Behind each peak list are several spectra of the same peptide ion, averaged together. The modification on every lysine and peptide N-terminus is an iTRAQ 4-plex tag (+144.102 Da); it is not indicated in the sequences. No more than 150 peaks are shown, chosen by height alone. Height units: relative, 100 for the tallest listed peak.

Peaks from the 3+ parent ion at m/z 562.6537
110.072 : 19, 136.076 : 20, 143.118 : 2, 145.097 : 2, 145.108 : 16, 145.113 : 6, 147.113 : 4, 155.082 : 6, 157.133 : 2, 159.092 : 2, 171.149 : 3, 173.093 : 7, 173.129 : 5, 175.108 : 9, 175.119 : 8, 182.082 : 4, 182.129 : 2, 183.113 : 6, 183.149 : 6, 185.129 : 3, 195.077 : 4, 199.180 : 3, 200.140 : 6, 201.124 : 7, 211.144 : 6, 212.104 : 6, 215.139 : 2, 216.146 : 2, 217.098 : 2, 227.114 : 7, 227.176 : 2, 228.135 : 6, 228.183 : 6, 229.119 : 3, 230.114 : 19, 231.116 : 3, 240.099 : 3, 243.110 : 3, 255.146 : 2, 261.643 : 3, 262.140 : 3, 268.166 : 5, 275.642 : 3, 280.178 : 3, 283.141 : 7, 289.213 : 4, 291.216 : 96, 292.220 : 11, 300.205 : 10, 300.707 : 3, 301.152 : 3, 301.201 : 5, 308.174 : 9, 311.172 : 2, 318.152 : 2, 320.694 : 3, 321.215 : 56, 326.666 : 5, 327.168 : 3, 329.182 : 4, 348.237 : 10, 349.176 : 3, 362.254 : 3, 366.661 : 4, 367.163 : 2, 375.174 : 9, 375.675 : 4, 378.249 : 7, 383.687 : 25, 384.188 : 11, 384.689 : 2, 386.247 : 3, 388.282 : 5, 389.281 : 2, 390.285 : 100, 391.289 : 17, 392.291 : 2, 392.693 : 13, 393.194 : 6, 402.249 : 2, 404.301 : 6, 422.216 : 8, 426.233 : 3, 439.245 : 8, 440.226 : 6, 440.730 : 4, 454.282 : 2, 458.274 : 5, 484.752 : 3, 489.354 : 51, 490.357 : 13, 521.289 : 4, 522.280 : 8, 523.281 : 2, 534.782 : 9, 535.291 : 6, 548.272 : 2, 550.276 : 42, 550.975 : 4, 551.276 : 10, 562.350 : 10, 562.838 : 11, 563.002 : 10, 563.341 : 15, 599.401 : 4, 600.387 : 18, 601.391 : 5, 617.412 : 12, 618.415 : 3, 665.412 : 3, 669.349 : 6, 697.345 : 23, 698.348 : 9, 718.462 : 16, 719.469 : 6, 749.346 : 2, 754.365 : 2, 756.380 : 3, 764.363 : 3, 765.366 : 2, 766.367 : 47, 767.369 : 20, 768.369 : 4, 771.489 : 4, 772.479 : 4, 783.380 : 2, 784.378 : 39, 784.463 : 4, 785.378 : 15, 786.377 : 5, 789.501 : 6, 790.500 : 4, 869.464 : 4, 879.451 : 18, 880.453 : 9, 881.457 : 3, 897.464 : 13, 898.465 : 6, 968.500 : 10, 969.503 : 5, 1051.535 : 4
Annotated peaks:
imm Y 136.076
internal AT-CO 145.097
whole tag 145.108
internal AT-H2O 155.082
internal LA-CO 157.133
internal AT 173.093
internal SL-CO 173.129
internal SL-H2O 183.113
internal LA 185.129
internal QV-CO 200.140
internal SL 201.124
internal TQ-H2O 212.104
internal QV 228.135
internal TQ 230.114
internal TQ M+1 231.116
internal NQ 243.110
a_1 280.178
internal ATQ-H2O 283.141
y_1 291.216
y_1 M+1 292.220
internal ATQ 301.152
b_1 308.174
internal TQV-H2O 311.172
internal TQV 329.182
y_6-H2O 2+ 386.247
y_2 390.285
y_2 M+1 391.289
y_2 M+2 392.291
b_2 422.216
y_3 489.354
y_3 M+1 490.357
a_3 522.280
a_3 M+1 523.281
b_3 550.276
b_3 M+1 551.276
y_4-H2O 599.401
y_4-NH3 600.387
y_4-NH3 M+1 601.391
y_4 617.412
y_4 M+1 618.415
a_4 669.349
b_4 697.345
b_4 M+1 698.348
y_5 718.462
y_5 M+1 719.469
a_5 756.380
b_5-H2O 766.367
b_5-H2O M+1 767.369
b_5-H2O M+2 768.369
y_6-H2O 771.489
y_6-NH3 772.479
b_5 784.378
b_5 M+1 785.378
b_5 M+2 786.377
y_6 789.501
y_6 M+1 790.500
a_6 869.464
b_6-H2O 879.451
b_6-H2O M+1 880.453
b_6-H2O M+2 881.457
b_6 897.464
b_6 M+1 898.465
b_7 968.500
b_7 M+1 969.503
b_8-H2O 1051.535
Best match: YNQFSLATQVVK
Confidence in the match: 99%
Other candidates: none close
Mods: only the fixed ones
Calculated mass: 1684.9392 Da
Matched intensity: 65%
Cleavages seen: 11 of 11

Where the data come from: This sample is of Plasmodium falciparum origin. Fragmentation mode: HCD.